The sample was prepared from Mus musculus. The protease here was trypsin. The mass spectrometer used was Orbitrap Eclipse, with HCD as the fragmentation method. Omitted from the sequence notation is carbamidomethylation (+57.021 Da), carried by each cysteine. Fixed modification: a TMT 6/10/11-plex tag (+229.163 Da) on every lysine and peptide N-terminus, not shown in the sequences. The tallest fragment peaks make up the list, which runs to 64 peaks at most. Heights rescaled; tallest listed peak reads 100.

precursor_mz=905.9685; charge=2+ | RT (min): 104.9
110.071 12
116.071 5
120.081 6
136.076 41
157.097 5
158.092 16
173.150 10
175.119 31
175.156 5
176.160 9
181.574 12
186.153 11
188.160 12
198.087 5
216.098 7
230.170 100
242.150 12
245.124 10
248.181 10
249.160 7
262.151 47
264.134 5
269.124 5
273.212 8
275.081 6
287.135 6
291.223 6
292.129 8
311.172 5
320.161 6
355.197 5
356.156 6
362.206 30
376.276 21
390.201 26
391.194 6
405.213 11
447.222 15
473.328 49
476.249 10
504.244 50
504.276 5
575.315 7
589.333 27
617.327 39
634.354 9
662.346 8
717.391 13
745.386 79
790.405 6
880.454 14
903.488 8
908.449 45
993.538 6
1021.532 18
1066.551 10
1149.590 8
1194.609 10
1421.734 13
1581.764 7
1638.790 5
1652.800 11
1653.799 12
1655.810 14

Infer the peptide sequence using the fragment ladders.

Precursor m/z = 905.9685, charge = 2+, neutral mass = 1809.922 Da.

y ladder, starting at 19.018 for water plus a proton, read from the C-terminus:
y1 175.119: +156.101 = R
y2 262.151: +87.032 = S
y3 391.194: +129.043 = E
y4 504.276: +113.082 = L/I
y5 575.315: +71.039 = A
y6 662.346: +87.031 = S
y7 790.405: +128.059 = Q
y8 903.488: +113.083 = L/I
y9 1066.551: +163.063 = Y
y10 1194.609: +128.058 = Q
y ion 1421.734: +227.125 = a mass that would fit A + R, or L/I + N, or Q + V
MH+ - last y ion: 389.20 = C(+57.02) with the terminal +229.16

Reading from the N-terminal end, the b series starts at a proton (1.007):
b1 390.201: +389.194 = C(+57.02) with the terminal +229.16
b2 447.222: +57.021 = G
b3 504.244: +57.022 = G
b4 617.327: +113.083 = L/I
b5 745.386: +128.059 = Q
b6 908.449: +163.063 = Y
b7 1021.532: +113.083 = L/I
b8 1149.590: +128.058 = Q

matched_peptide = CGGIQYLQSAIESR; calculated_mass = 1809.925 Da. The masses do not tell L from I, so that choice is not read from the ladders.

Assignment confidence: high, 99%
Peak annotations:
mz,ion
136.076,imm Y
158.092,y1-NH3
175.119,y1
198.087,int(QS-H2O)
216.098,int(QS)
230.170,whole tag
242.150,int(IQ)
245.124,y2-NH3
262.151,y2
264.134,int(QY-CO)
269.124,int(QSA-H2O)
287.135,int(QSA)
292.129,int(QY)
362.206,a1
390.201,b1
391.194,y3
405.213,int(IQY)
447.222,b2
476.249,a3
504.244,b3
504.276,y4
575.315,y5
589.333,a4
617.327,b4
662.346,y6
717.391,a5
745.386,b5
790.405,y7
880.454,a6
903.488,y8
908.449,b6
993.538,a7
1021.532,b7
1066.551,y9
1149.590,b8
1194.609,y10
1421.734,y13